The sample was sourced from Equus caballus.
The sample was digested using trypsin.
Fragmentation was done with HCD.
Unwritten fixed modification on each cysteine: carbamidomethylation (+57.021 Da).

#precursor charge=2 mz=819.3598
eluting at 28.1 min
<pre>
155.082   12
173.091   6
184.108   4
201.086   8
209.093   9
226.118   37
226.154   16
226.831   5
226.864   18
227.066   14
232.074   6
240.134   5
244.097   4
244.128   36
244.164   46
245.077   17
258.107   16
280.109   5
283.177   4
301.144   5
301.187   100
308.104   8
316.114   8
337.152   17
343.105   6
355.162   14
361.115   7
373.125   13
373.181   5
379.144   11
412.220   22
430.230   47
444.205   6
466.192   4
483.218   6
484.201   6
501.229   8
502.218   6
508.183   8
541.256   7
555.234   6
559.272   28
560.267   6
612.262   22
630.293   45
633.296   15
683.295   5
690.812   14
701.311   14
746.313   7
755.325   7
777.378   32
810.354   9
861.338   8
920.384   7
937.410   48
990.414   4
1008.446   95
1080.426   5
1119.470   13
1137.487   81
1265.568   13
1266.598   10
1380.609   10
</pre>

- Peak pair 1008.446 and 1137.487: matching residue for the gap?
  The peaks are 129.041 apart, matching glutamate (E) with residue mass 129.043.

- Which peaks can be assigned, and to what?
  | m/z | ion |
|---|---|
| 244.164 | y2 +PK |
| 301.187 | y3 +G |
| 430.230 | y4 +E |
| 559.272 | y5 +E |
| 777.378 | y7 +FA |
| 937.410 | y8 +C |
| 1008.446 | y9 +A |
| 1137.487 | y10 +E |
| 1265.568 | y11 +K |
| 633.296 | y11(2+) |
| 1380.609 | y12 +D |
| 690.812 | y12(2+) |
| 755.325 | y13(2+) +E |
| 258.107 | b3 +GAE |
| 501.229 | b5 +DK |
| 701.311 | b7 +EA |
| 861.338 | b8 +C |
| 746.313 | b14(2+) |
| 226.154 | y2-H2O |
| 283.177 | y3-H2O |
| 412.220 | y4-H2O |
| 541.256 | y5-H2O |
| 920.384 | y8-NH3 |
| 1119.470 | y10-H2O |
| 483.218 | b5-H2O |
| 484.201 | b5-NH3 |
| 612.262 | b6-H2O |
| 683.295 | b7-H2O |
| 810.354 | precursor-H2O(2+) |
| 155.082 | internal GP |
| 173.091 | internal AE-CO |
| 201.086 | internal AE |
| 227.066 | internal ED-H2O |
| 232.074 | internal AC |
| 244.128 | internal DK |
| 245.077 | internal ED |
| 280.109 | internal CF-CO |
| 308.104 | internal CF |
| 316.114 | internal AED |
| 343.105 | internal EAC-H2O |
| 361.115 | internal EAC |
| 379.144 | internal ACF |
| 444.205 | internal AEDK |
| 508.183 | internal EACF |

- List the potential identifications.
  GAEDKEACFAEEGPK
Probability: 99%